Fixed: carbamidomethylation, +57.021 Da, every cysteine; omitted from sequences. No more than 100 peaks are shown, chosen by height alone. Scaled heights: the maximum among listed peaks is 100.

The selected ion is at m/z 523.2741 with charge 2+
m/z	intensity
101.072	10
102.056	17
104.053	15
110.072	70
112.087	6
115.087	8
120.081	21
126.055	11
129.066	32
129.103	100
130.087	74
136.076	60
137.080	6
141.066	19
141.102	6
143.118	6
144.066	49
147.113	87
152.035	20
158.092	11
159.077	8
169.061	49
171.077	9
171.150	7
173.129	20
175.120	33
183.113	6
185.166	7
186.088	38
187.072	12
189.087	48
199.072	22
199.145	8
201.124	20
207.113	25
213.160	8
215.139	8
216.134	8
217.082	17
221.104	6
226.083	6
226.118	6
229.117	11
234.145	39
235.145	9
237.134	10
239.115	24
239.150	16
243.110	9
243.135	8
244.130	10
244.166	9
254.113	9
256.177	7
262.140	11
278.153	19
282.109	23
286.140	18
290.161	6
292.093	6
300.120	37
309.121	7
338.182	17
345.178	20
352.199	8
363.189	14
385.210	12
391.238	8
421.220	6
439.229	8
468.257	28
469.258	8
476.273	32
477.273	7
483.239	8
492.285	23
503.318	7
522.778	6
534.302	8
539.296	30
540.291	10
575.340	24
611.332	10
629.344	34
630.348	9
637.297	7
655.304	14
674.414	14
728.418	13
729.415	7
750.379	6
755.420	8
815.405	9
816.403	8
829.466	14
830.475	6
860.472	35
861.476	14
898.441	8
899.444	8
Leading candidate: DTTVHTLMK 90%
Modifications: none
Mass error: +6.0 ppm
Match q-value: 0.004
Source protein: Phosphoribosylformylglycinamidine synthase (purL, A0ABR4RA34)
Protein positions: 301-309
Organism: Bordetella bronchiseptica
Precursor neutral mass: 1044.534 Da
Annotation:
imm(M)	104.053
imm(H)	110.072
y1-H2O	129.103
y1-NH3	130.087
y1	147.113
a2	189.087
b2-H2O	199.072
b2	217.082
y2	278.153
b3-H2O	300.120
internal TVH	338.182
internal HTL	352.199
y3	391.238
internal TTVH	439.229
internal HTLM	483.239
y4	492.285
y5-H2O	611.332
y5	629.344
y5 M+1	630.348
b6-H2O	637.297
b6	655.304
y6	728.418
y6 M+1	729.415
b7-H2O	750.379
y7	829.466
y7 M+1	830.475
Further peaks fit a co-eluting peptide: GQGEVVLESK, 2+, precursor 523.28. Ions: b2 186.088, y2 234.145, b3 243.110, y3 363.189, y4 476.273, y5 575.340, y8 860.472, b9 899.444

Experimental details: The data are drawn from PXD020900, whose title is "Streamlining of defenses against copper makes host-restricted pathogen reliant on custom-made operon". Species of origin: Bordetella bronchiseptica. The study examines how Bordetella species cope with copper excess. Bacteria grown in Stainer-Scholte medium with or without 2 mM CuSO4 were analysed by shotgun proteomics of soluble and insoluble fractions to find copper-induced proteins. Sample conditions: material: cells; medium: Stainer-Scholte medium. The proteins were cleaved with trypsin. Acquisition was done on Q Exactive.